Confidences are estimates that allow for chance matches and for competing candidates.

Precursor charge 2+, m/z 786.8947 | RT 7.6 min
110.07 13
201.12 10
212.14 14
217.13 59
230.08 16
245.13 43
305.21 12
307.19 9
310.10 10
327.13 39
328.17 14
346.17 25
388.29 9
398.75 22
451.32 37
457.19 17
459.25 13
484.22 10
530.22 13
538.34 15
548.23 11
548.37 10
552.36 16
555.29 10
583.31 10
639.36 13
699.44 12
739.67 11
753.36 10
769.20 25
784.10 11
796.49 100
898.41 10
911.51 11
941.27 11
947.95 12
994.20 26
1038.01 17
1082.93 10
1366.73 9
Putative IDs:
- NDPFTSDPFTK[TMTpro] (confidence 0.99)
Modifications: a TMTpro tag on K11; Precursor error: -2.8 ppm; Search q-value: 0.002; Order taken from the database: N1-D2, F4-S6
Interpreted peaks:
110.07 13 n/a
201.12 10 n/a
212.14 14 n/a
217.13 59 n/a
230.08 16 b(2)
245.13 43 n/a
305.21 12 whole tag
307.19 9 n/a
310.10 10 b(3)-NH3
327.13 39 b(3)
328.17 14 PFT-H2O internal
346.17 25 PFT internal
388.29 9 n/a
398.75 22 n/a
451.32 37 y(1)
457.19 17 n/a
459.25 13 n/a
484.22 10 n/a
530.22 13 n/a
538.34 15 n/a
548.23 11 PFTSD internal
548.37 10 n/a
552.36 16 y(2)
555.29 10 n/a
583.31 10 n/a
639.36 13 n/a
699.44 12 y(3)
739.67 11 n/a
753.36 10 n/a
769.20 25 n/a
784.10 11 n/a
796.49 100 y(4)
898.41 10 n/a
911.51 11 y(5)
941.27 11 n/a
947.95 12 n/a
994.20 26 n/a
1038.01 17 n/a
1082.93 10 n/a
1366.73 9 n/a

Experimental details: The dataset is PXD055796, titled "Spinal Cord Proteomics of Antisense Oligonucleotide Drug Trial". Sampled organism(s): Homo sapiens. Sample details: run type: fraction series; material: spinal cord tissue; extract: high-pH reversed-phase peptide fraction; fraction: 56. For digestion, trypsin was used. The instrument in this experiment was Orbitrap Astral; ions were fragmented by HCD.